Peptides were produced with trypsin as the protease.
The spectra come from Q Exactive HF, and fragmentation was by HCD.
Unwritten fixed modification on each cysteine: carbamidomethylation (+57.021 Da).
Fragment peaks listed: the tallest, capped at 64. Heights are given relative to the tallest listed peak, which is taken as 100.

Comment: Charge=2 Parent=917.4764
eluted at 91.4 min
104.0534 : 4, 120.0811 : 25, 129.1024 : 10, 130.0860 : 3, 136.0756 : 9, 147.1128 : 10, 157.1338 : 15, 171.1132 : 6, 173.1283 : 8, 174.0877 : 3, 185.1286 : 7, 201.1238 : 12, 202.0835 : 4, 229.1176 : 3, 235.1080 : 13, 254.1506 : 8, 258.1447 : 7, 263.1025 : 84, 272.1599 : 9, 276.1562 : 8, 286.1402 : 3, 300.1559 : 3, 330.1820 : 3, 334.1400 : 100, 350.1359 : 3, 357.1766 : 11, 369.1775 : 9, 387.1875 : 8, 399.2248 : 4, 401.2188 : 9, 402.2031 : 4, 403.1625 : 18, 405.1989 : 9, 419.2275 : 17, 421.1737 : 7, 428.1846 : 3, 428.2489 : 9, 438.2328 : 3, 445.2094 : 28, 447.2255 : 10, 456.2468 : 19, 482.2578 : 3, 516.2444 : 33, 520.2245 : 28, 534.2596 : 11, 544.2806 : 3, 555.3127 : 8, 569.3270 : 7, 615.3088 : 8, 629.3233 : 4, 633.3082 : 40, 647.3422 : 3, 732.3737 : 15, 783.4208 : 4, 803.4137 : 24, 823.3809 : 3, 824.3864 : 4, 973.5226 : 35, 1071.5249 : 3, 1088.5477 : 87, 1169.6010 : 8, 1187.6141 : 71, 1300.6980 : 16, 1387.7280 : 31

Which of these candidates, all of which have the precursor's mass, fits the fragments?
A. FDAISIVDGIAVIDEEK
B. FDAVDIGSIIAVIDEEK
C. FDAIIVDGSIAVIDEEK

A
b and y ions matched: 17 for A, 9 for B and 11 for C.

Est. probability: 0.99
Fragment matches:
m/z 120.0811: Imm-F
m/z 129.1024: y1-18
m/z 130.0860: y1-17
m/z 147.1128: y1
m/z 157.1338: internal-AI-28
m/z 171.1132: internal-GI
m/z 173.1283: internal-IS-28
m/z 185.1286: internal-AI
m/z 201.1238: internal-IS
m/z 229.1176: internal-ID
m/z 235.1080: a2
m/z 254.1506: internal-AIS-18
m/z 258.1447: y2-18
m/z 263.1025: b2
m/z 272.1599: internal-AIS
m/z 276.1562: y2
m/z 286.1402: internal-DGI
m/z 300.1559: internal-DAI
m/z 334.1400: b3
m/z 357.1766: internal-DGIA
m/z 387.1875: y3-18
m/z 399.2248: internal-AVID
m/z 405.1989: y3
m/z 419.2275: a4
m/z 447.2255: b4
m/z 516.2444: b5-18
m/z 520.2245: y4
m/z 534.2596: b5
m/z 629.3233: b6-18
m/z 633.3082: y5
m/z 647.3422: b6
m/z 732.3737: y6
m/z 803.4137: y7
m/z 973.5226: y9
m/z 1071.5249: y10-17
m/z 1088.5477: y10
m/z 1169.6010: y11-18
m/z 1187.6141: y11
m/z 1300.6980: y12
m/z 1387.7280: y13